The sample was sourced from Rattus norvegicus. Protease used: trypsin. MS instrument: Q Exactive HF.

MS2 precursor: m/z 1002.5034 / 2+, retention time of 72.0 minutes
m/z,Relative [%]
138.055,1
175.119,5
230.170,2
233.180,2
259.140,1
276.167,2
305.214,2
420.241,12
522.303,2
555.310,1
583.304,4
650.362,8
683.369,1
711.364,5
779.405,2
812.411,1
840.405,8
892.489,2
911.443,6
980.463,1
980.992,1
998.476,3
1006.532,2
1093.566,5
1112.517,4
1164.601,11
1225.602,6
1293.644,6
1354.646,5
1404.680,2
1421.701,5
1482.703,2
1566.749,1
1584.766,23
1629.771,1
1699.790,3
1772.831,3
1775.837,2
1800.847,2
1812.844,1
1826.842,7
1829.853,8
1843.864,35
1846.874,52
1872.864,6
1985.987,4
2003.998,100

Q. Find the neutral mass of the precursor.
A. Taking the proton mass 1.00728 off the m/z and then multiplying by 2 gives 2002.992 Da.

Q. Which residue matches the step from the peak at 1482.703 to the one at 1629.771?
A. Peak-to-peak difference 147.068; matches phenylalanine (F), residue mass 147.068.

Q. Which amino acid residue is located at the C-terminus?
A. The residue is arginine (R).

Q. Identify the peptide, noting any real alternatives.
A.
1) [TMTpro]-DYQEASNLEQFVTR, probability 99%

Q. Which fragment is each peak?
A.
  2004.00 precursor
  1584.77 y13
  420.24 b1
  1164.60 y10
  840.41 b4
  650.36 y5
  1293.64 y11
  911.44 b5
  1225.60 b8
  1093.57 y9
  1421.70 y12
  1354.65 b9
  711.36 b3
  175.12 y1
  1112.52 b7
  583.30 b2
  998.48 b6
  1006.53 y8
  779.41 y6
  892.49 y7
  1404.68 y12-NH3
  522.30 y4
  305.21 tag ion
  1482.70 b10
  276.17 y2
  1629.77 b11
  259.14 y2-NH3
  555.31 a2
  683.37 a3
  980.46 b6-H2O
  812.41 a4
  1566.75 y13-H2O